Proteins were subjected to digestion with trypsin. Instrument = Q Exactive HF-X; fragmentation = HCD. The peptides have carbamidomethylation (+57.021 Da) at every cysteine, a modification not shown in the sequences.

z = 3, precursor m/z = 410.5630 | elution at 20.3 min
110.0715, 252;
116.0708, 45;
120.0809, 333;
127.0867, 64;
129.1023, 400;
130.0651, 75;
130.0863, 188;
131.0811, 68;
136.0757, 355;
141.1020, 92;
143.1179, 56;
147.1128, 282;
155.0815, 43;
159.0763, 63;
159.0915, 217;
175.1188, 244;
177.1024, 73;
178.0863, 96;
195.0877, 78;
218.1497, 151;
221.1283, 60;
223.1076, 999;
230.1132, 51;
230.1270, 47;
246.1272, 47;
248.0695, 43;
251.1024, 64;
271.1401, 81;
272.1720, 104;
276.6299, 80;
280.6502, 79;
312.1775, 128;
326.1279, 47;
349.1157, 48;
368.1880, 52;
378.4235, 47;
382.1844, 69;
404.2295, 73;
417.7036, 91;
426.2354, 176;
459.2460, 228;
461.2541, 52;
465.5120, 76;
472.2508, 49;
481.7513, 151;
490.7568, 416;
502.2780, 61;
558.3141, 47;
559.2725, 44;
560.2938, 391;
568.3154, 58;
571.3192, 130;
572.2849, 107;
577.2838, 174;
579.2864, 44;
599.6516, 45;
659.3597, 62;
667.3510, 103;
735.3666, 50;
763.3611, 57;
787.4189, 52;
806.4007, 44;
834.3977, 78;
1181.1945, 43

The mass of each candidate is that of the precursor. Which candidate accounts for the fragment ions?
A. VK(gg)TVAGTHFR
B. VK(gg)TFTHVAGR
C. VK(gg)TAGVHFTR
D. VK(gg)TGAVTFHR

Final answer: D, VK(gg)TGAVTFHR.

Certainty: firm, 99%
Fragment ions: 110.07 = H immonium, 120.08 = F immonium, 175.12 = y1, 230.11 = int TGA, 230.13 = y3++, 280.65 = y4++, 312.18 = y2, 426.24 = b3-NH3, 459.25 = y3, 472.25 = int K(gg)TGA, 560.29 = y4, 571.32 = b5, 659.36 = y5, 787.42 = y7